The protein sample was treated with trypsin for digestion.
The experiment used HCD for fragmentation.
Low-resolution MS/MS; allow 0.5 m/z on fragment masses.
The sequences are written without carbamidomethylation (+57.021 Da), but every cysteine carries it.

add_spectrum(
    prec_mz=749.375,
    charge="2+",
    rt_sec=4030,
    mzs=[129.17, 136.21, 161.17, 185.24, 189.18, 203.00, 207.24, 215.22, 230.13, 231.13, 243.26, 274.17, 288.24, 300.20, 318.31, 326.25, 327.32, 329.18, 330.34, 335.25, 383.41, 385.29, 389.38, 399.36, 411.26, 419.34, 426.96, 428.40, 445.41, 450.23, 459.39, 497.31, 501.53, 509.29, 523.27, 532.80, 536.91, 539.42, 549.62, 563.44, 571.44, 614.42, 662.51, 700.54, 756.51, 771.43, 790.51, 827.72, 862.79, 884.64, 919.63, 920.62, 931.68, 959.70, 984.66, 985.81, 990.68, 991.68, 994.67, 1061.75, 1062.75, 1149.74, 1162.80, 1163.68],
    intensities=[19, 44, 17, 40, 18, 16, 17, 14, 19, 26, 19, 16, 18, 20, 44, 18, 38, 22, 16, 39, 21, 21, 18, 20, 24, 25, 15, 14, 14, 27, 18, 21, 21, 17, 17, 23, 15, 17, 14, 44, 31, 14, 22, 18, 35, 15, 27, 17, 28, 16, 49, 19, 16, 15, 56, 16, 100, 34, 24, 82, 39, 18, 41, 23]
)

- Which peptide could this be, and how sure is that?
  TSFTAAEQVIDTSK
Confidence: 0.99
Other contenders: none

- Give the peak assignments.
  y1-H2O at 129.17, a2 at 161.17, b2 at 189.18, b3-H2O at 318.31, y3 at 335.25, b4-H2O at 419.34, y4 at 450.23, y5 at 563.44, y6 at 662.51, y7 at 790.51, y8 at 919.63, y8 13C at 920.62, y9 at 990.68, y9 13C at 991.68, y10 at 1061.75, y10 13C at 1062.75, y11 at 1162.80

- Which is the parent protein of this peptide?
  Peptidyl-prolyl cis-trans isomerase, cyclophilin-type (DR_1893, Q9RT72), residues 175 to 188.

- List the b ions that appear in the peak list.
  b2.